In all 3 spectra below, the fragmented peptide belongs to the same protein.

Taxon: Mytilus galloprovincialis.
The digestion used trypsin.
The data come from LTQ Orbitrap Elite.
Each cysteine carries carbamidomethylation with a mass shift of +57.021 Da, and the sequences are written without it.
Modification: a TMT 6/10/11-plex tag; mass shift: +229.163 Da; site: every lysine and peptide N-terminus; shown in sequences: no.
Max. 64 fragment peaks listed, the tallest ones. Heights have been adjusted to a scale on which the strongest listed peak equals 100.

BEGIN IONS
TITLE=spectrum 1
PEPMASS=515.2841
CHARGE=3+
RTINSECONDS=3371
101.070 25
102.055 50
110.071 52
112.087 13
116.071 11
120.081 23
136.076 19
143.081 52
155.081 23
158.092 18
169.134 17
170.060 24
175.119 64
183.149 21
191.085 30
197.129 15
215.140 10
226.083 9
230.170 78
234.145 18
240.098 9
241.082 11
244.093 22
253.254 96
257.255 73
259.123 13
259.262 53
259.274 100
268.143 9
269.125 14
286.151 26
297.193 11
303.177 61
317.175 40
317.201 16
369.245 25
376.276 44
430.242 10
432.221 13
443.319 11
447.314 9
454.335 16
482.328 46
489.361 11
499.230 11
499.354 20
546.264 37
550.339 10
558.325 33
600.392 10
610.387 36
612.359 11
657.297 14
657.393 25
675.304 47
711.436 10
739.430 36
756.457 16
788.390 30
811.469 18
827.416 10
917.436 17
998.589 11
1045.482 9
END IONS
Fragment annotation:
  175.119 y1
  303.177 y2
  432.221 y3
  546.264 y4
  675.304 y5
  788.390 y6
  917.436 y7
  1045.482 y8
  499.354 b2
  756.457 b4
  998.589 b6
  158.092 y1-NH3
  286.151 y2-NH3
  657.297 y5-H2O
  482.328 b2-NH3
  610.387 b3-NH3
  739.430 b4-NH3
  101.070 immonium Q
  102.055 immonium E
  112.087 immonium R-NH3
  230.170 tag ion
Proposed peptide: RLQELENEQR (confidence 99%)

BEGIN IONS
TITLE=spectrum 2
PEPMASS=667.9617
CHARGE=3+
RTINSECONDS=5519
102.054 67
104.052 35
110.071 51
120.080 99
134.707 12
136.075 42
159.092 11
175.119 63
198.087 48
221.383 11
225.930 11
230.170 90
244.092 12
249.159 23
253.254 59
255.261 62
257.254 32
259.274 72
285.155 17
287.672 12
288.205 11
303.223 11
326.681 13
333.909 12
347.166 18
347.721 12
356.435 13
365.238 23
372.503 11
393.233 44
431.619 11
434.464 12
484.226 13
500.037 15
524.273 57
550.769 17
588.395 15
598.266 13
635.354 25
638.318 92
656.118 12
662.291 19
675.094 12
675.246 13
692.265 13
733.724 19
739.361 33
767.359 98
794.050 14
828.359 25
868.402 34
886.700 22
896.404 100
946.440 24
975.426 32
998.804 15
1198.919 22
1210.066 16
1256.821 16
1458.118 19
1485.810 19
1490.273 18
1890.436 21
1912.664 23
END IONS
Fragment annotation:
  175.119 y1
  347.166 y3
  484.226 y4
  598.266 y5
  828.359 y7
  975.426 y8
  393.233 b1
  524.273 b2
  638.318 b3
  767.359 b4
  896.404 b5
  365.238 a1
  739.361 a4
  868.402 a5
  244.092 int NE
  102.054 immonium E
  104.052 immonium M
  110.071 immonium H
  120.080 immonium F
  136.075 immonium Y
  230.170 tag ion
Proposed peptide: YMNEEMFTENHGDR (confidence 99%)

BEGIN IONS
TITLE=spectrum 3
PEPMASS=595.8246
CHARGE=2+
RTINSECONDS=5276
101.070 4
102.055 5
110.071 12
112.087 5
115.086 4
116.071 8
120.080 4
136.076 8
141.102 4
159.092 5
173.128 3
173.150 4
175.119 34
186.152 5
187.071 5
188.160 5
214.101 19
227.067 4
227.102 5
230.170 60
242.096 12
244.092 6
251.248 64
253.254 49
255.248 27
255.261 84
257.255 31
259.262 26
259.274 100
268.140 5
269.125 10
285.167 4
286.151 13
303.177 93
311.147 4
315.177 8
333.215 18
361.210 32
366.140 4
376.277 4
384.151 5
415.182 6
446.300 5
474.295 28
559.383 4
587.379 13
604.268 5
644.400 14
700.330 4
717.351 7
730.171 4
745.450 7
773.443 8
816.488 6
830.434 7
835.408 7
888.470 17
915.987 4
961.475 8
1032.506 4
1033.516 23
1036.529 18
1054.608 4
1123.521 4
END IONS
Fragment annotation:
  175.119 y1
  303.177 y2
  604.268 y5
  717.351 y6
  830.434 y7
  361.210 b1
  474.295 b2
  587.379 b3
  644.400 b4
  773.443 b5
  888.470 b6
  285.167 y2-H2O
  286.151 y2-NH3
  700.330 y6-NH3
  333.215 a1
  446.300 a2
  559.383 a3
  745.450 a5
  415.182 int LGED
  101.070 immonium Q
  102.055 immonium E
  112.087 immonium R-NH3
  230.170 tag ion
Proposed peptide: MLLGEDQR (confidence 99%)

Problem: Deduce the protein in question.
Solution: VWFA domain-containing protein (MGAL_10B006511, A0A8B6CSF4).

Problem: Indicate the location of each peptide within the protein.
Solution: YMNEEMFTENHGDR (125-138), RLQELENEQR (306-315), MLLGEDQR (414-421).

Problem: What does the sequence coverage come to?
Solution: 32 of the 937 residues, or 3%.